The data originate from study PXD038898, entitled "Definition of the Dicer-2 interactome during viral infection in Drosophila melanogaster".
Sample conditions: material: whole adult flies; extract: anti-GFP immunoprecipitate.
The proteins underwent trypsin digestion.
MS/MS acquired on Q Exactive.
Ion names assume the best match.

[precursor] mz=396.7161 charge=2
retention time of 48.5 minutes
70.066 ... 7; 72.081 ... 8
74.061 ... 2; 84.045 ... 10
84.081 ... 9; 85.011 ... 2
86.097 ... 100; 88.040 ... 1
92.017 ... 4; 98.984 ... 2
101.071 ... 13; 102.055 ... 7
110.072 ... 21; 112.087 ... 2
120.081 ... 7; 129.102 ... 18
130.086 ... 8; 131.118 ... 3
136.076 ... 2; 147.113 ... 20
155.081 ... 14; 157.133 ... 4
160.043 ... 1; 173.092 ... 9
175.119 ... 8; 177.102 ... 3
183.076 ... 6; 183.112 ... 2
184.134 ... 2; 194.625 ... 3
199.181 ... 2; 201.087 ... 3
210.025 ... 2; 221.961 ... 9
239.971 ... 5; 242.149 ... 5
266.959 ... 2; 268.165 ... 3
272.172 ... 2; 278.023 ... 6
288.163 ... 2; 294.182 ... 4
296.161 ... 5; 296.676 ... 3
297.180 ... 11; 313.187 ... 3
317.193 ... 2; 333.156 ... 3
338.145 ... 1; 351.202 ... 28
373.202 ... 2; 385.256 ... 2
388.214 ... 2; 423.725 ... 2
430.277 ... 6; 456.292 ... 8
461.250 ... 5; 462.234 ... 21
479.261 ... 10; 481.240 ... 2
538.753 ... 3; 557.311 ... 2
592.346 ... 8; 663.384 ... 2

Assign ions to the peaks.
- imm(E-H2O), 84.05
- imm(K-NH3), 84.08
- imm(L/I), 86.10
- imm(Q), 101.07
- a1, 102.06
- imm(F), 120.08
- y1-H2O, 129.10
- y1-NH3, 130.09
- y1, 147.11
- a2, 173.09
- b2-H2O, 183.08
- b2, 201.09
- internal-LQ, 242.15
- y5-NH3(2+), 288.16
- y2, 294.18
- b3-H2O, 296.16
- y5(2+), 296.68
- internal-ALQ, 313.19
- internal-QGF, 333.16
- y3, 351.20
- y4-H2O, 461.25
- y4-NH3, 462.23
- y4, 479.26
- b5-H2O, 481.24
- y5, 592.35
- y6, 663.38

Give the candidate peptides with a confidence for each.
#1 EALQGFK (confidence 99%)

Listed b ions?
b2.

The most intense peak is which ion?
m/z 86.097 corresponds to imm(L/I), i.e. the immonium ion of leucine or isoleucine.